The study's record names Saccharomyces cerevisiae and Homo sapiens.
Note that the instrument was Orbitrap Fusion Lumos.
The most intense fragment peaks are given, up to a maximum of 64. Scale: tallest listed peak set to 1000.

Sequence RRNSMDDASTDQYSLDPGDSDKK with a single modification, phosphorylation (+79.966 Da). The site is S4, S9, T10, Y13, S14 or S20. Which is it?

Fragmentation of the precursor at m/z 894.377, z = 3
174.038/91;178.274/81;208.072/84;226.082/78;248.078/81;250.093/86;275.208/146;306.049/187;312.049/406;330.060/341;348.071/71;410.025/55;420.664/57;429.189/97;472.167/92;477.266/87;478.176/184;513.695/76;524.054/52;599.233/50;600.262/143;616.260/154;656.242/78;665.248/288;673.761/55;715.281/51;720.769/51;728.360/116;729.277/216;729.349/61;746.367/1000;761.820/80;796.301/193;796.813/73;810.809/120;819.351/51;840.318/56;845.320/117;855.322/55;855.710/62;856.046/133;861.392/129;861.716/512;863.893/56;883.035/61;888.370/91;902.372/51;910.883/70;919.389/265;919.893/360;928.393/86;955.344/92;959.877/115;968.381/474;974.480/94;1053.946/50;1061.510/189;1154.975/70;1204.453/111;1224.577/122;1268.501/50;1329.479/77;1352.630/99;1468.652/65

The modification is placed on S4, which gives RRNS[Phospho]MDDASTDQYSLDPGDSDKK. Take b7 2+ at 478.176, b8 2+ at 513.695 and b7 at 955.344: this evidence fits S4 and not S9. The evidence from b7 2+ at 478.176, b8 2+ at 513.695 and b7 at 955.344 fits S4 and not T10. The ions b7 2+ at 478.176, b11 2+ at 665.248 and b12 2+ at 729.277 fit S4 and not Y13.

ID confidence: high, 99%
Peaks accounted for:
ion	m/z
y2	275.208
y4	477.266
y7	746.367
y8	861.392
y9	974.480
y10	1061.510
y11	1224.577
y12	1352.630
y16 2+	863.893
b6	840.318
b6 2+	420.664
b7	955.344
b7 2+	478.176
b8 2+	513.695
b11	1329.479
b11 2+	665.248
b12 2+	729.277
b13 2+	810.809
b16 2+	968.381
y7-H2O	728.360
b7-H3PO4 2+	429.189
b11-H3PO4 2+	616.260
b11-H2O 2+	656.242
b12-NH3 2+	720.769
b13-H3PO4 2+	761.820
b14-H2O 2+	845.320
b16-H3PO4 2+	919.389
b19-H3PO4 2+	1053.946
b21-H3PO4 2+	1154.975
precursor-H3PO4 3+	861.716
precursor-H2O 3+	888.370
PGDSD internal	472.167
PGDSDK internal	600.262
b16-H3PO4 2+ 13C	919.893